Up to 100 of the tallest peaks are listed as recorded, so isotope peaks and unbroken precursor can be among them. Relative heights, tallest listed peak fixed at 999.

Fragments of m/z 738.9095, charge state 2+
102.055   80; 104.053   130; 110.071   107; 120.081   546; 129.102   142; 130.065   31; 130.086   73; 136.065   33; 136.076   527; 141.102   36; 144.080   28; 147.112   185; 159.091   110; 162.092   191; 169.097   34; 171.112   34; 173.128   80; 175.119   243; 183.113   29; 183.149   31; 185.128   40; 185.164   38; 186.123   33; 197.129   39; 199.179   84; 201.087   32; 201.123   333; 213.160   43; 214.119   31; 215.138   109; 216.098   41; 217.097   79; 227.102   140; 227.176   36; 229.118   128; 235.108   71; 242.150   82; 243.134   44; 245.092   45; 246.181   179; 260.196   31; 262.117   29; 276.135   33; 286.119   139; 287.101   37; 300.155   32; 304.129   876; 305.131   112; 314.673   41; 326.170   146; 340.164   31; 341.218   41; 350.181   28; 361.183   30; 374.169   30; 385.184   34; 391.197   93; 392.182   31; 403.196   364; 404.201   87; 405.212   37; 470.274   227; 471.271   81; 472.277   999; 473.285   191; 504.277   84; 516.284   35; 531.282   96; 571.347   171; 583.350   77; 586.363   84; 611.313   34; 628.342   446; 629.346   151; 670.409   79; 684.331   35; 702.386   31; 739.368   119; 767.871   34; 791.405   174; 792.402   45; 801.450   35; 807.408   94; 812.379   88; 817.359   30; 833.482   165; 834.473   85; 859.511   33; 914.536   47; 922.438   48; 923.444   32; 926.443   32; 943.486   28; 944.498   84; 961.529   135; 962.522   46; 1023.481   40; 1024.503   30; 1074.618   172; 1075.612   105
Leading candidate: [+42.0106]-FNVLQYVVPEVK
ID confidence: 0.99
Modifications: acetylation on the N-terminus; Molecular formula: C71H109N15O19; Theoretical neutral mass: 1475.8024 Da; Mass error: +1.4 ppm; Bonds covered: 9 of 11; Source protein: Eukaryotic translation initiation factor 3 subunit A (EIF3A, Q14152); Position in protein: 377-388; Neutral mass: 1475.804 Da; Residues whose order the peaks leave open: F1-N2, P9-E10
Fragment assignments:
147.112  y1
246.181  y2
472.277  y4
571.347  y5
670.409  y6
833.482  y7
961.529  y8
1074.618  y9
304.129  b2
403.196  b3
516.284  b4
807.408  b6
129.102  y1-H2O
130.086  y1-NH3
944.498  y8-NH3
286.119  b2-H2O
287.101  b2-NH3
385.184  b3-H2O
162.092  a1
276.135  a2
185.164  int. VL-CO
186.123  int. NV-CO
197.129  int. VP
201.123  int. EV-CO
213.160  int. VL
214.119  int. NV
227.102  int. PE
229.118  int. EV
242.150  int. LQ
326.170  int. VPE
341.218  int. VLQ
391.197  int. QYV
405.212  int. LQY
102.055  immonium E
120.081  immonium F
136.076  immonium Y
305.131  b2 iso1
404.201  b3 iso1
1075.612  y9 iso1

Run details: Species of origin: Homo sapiens. Conditions of this sample: strain: OVISE; material: cultured cells; genotype: ARID1A mutant with tet-inducible wild-type ARID1A; treatment: vehicle (DMSO); time: 96 h; medium: RPMI 1640 with 10% fetal calf serum. Cleaved with trypsin. Precursors were fragmented using HCD.